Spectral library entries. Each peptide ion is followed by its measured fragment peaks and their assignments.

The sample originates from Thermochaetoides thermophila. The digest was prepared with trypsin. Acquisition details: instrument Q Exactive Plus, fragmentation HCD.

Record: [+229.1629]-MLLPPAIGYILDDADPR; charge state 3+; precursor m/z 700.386
136.075 22 imm. Y
173.467 15
175.119 8 y1
243.097 4
255.144 4 y2-17
266.149 7 internal-PPA
272.171 100 y2
326.170 3
334.175 3 internal-IGY
342.718 15
351.237 3
356.179 8
376.275 7
391.244 5
426.762 7
427.217 10
436.253 4 internal-PPAIG
458.233 3 y4
474.294 11 b2
498.255 7
505.318 5
511.816 4
573.260 5 y5
587.377 65 b3
604.386 6
688.287 11 y6
717.468 8
788.506 7
801.372 18 y7
831.491 4
852.519 33 b6
914.455 8 y8
919.430 3
965.603 4 b7
1022.624 17 b8
1077.521 3 y9
1078.521 3 y9 M+1
1129.564 8
1134.540 9 y10
1185.682 5 b9
Confidence in the match: confident, 99%

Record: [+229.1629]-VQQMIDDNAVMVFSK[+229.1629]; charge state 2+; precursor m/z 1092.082
173.461 10
173.471 32
230.170 100 cleaved tag
248.180 10
301.243 32 a1
329.238 50 b1
376.274 35 y1
457.296 42 b2
463.306 49 y2
557.359 11 a3
585.354 42 b3
610.375 54 y3
622.808 15
623.310 24
688.400 10 a4
709.442 29 y4
716.395 35 b4
811.479 10
829.480 26 b5
840.483 34 y5
939.553 16 y6
944.504 27 b6
1011.586 9
1059.529 31 b7
1060.534 32 b7 M+1
1083.579 12
1084.072 48
1124.634 20 y8
1125.638 20 y8 M+1
1173.568 15 b8
1239.656 11 y9
1240.663 17
1244.615 16 b9
1245.614 23 b9 M+1
1343.677 18 b10
1344.681 27 b10 M+1
1354.678 11 y10
1355.683 17 y10 M+1
1475.724 14
1574.783 10
Confidence in the match: confident, 99%